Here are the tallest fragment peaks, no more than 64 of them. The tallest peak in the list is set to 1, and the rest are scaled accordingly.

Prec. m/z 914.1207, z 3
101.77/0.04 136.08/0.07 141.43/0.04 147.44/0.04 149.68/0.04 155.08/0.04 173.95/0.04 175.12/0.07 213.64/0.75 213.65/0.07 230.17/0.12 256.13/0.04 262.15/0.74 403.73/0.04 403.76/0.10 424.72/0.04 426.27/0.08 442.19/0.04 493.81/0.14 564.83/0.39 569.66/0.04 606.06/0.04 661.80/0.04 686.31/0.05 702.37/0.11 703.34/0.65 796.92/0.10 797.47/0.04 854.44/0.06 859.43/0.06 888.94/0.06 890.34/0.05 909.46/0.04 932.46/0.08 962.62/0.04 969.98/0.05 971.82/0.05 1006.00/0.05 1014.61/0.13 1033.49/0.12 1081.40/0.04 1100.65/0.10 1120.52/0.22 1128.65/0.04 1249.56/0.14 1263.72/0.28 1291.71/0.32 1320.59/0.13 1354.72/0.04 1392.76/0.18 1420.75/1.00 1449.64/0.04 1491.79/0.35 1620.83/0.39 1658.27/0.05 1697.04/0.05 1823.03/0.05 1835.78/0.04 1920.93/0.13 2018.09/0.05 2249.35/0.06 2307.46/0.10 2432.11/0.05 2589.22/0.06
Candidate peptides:
1. (+229.16)-K(+229.16)YTYNYEAESSSGVPGTADSR, probability 99%
Chemical formula: C113[13C]8H184N28[15N]2O42; Calculated mass: 2739.3393 Da; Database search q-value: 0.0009; Source protein: Apolipoprotein B-100 (APOB, P04114); Position in protein: 51-71; Species: Homo sapiens; Measured neutral mass: 2739.340 Da; Order not fixed by the main ion series: K1-T3, P15-D19
Peak identities: b7 1420.75, y2 262.15, y7 703.34, b5++ 564.83, b9 1620.83, b8 1491.79, b6 1291.71, a6 1263.72, y12 1120.52, a7 1392.76, y13 1249.56, y14 1320.59, b4 1014.61, b13-H2O 1920.93, y11 1033.49, cleaved tag 230.17, b7-NH3++ 702.37, a5 1100.65, b12-H2O++ 932.46, b3++ 426.27, y1 175.12, imm. Y 136.08, b11-H2O++ 888.94, y9 859.43, b10++ 854.44, b13++ 969.98, y7-NH3 686.31, y15 1449.64, b5 1128.65, int(PGTAD) 442.19, int(PGT) 256.13, int(PG) 155.08

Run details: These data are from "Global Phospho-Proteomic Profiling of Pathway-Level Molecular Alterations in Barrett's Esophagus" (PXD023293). Sample: Homo sapiens. Sample details: material: esophageal biopsy; multiplexed: Barrett's esophagus, paired adjacent normal and non-Barrett's control biopsies. The digesting enzyme was trypsin. The mass spectrometer used for acquisition was Q Exactive HF-X. Fragments with a clear isotope pattern were recalculated as singly charged ions.